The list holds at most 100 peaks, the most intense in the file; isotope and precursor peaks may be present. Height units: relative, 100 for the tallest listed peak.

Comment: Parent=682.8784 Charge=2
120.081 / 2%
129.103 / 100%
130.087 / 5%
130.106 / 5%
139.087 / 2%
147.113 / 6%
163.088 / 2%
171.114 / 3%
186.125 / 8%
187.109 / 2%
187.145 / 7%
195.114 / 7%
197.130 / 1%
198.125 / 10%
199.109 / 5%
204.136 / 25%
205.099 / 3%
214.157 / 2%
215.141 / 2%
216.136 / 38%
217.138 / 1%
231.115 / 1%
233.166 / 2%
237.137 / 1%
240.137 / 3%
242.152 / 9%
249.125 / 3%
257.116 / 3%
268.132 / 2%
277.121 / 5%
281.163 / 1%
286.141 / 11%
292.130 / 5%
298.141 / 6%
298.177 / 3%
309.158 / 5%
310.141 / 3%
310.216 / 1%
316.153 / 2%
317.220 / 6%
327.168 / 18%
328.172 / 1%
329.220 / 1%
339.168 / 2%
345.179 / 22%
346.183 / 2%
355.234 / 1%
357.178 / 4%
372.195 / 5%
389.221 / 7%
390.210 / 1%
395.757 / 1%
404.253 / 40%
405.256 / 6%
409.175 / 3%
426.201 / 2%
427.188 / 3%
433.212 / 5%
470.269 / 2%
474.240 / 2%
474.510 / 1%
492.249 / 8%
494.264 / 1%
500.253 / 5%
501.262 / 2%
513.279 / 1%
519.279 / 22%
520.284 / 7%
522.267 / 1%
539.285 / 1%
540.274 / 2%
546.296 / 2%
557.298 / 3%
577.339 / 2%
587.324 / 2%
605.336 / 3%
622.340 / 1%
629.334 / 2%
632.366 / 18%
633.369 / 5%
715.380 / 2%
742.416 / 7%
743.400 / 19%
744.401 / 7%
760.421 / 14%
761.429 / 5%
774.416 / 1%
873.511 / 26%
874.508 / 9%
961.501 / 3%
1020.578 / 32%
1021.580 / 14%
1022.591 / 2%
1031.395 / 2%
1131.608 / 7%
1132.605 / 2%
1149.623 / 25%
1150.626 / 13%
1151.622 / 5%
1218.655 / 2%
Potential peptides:
  SKEFLQIN[Deamidated]SLGK (99%)
Modifications: deamidation on N8 | Explained intensity: 84% | Measured neutral mass: 1363.742 Da | Order not shown by the fragments: S1-K2
Peak assignments:
  147.113 y1
  204.136 y2
  317.220 y3
  404.253 y4
  519.279 y5
  632.366 y6
  760.421 y7
  873.511 y8
  1020.578 y9
  1149.623 y10
  216.136 b2
  345.179 b3
  492.249 b4
  605.336 b5
  961.501 b8
  1218.655 b11
  129.103 y1-H2O
  130.087 y1-NH3
  186.125 y2-H2O
  187.109 y2-NH3
  742.416 y7-H2O
  743.400 y7-NH3
  1131.608 y10-H2O
  198.125 b2-H2O
  199.109 b2-NH3
  327.168 b3-H2O
  474.240 b4-H2O
  587.324 b5-H2O
  715.380 b6-H2O
  577.339 a5
  171.114 int. LG
  214.157 int. LQ-CO
  242.152 int. LQ
  249.125 int. EF-CO
  277.121 int. EF
  298.141 int. IN[Deamidated]S-H2O
  316.153 int. IN[Deamidated]S
  355.234 int. LQI
  357.178 int. QIN[Deamidated]
  389.221 int. FLQ
  120.081 imm. F
  130.106 y1-H2O+i
  217.138 b2+i
  328.172 b3-H2O+i
  346.183 b3+i
  405.256 y4+i
  520.284 y5+i
  633.369 y6+i
  744.401 y7-NH3+i
  761.429 y7+i
  874.508 y8+i
  1021.580 y9+i
  1022.591 y9+2i
  1132.605 y10-H2O+i
  1150.626 y10+i
  1151.622 y10+2i

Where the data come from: Source species: Homo sapiens. Peptides were generated by digestion with trypsin. The experiment used HCD for fragmentation.